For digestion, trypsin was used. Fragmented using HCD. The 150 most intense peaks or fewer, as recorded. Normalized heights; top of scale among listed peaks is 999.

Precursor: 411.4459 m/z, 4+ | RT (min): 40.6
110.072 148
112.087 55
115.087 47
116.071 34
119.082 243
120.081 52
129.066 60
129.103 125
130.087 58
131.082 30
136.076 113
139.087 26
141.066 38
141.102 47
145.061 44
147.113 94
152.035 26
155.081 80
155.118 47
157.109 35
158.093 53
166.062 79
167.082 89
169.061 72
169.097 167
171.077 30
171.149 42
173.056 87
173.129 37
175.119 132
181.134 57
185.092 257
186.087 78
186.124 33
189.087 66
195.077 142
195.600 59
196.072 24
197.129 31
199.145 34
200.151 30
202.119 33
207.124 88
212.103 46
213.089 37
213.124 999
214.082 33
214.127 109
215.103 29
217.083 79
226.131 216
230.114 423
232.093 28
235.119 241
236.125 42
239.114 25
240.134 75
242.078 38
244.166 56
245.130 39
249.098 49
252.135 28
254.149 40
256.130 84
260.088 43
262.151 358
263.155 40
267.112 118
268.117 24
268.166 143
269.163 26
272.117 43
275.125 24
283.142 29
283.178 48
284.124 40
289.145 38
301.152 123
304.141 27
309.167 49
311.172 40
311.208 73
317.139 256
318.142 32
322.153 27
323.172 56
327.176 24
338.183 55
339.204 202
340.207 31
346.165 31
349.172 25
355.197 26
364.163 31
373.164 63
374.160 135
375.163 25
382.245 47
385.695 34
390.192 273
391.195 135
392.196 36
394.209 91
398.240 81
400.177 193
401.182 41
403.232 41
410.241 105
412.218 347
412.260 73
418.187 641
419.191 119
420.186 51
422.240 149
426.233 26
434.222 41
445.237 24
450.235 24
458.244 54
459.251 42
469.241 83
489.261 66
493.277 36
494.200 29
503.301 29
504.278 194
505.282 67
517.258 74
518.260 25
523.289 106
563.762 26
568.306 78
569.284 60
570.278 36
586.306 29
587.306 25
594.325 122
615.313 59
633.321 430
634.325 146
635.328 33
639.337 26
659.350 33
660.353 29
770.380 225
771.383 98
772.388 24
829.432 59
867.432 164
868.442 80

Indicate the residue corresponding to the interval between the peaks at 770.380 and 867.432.
Gap 97.052: proline (P), residue mass 97.053.

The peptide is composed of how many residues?
Length: 14 residues.

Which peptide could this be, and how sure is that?
RC[Carbamidomethyl]TVDGSPHELESR, 99%

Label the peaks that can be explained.
| m/z | ion |
|---|---|
| 175.119 | y1 |
| 262.151 | y2 |
| 504.278 | y4 |
| 633.321 | y5 |
| 770.380 | y6 |
| 385.695 | y6²⁺ |
| 867.432 | y7 |
| 434.222 | y7²⁺ |
| 563.762 | y10²⁺ |
| 317.139 | b2 |
| 418.187 | b3 |
| 517.258 | b4 |
| 157.109 | y1-H2O |
| 158.093 | y1-NH3 |
| 615.313 | y5-H2O |
| 400.177 | b3-H2O |
| 289.145 | a2 |
| 390.192 | a3 |
| 489.261 | a4 |
| 242.078 | internal-DGS-H2O |
| 260.088 | internal-DGS |
| 304.141 | internal-SPH-H2O |
| 322.153 | internal-SPH |
| 364.163 | internal-PHE |
| 110.072 | imm. H |
| 112.087 | imm. R-NH3 |
| 263.155 | y2 13C |
| 318.142 | b2 13C |
| 391.195 | a3 13C |
| 392.196 | a3 13C2 |
| 401.182 | b3-H2O 13C |
| 419.191 | b3 13C |
| 505.282 | y4 13C |
| 518.260 | b4 13C |
| 634.325 | y5 13C |
| 635.328 | y5 13C2 |
| 771.383 | y6 13C |
| 772.388 | y6 13C2 |
| 868.442 | y7 13C |

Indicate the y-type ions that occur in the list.
y1, y2, y4, y5, y6, y7 and y10.

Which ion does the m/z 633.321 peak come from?
The peak at m/z 633.321 is the ion y5, which here means the last 5 residues (ELESR), charge 1+.

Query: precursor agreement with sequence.
The m/z calculates to 411.4455, so the error is +1.0 ppm.

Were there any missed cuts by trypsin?
Yes; the enzyme missed 1, after R1.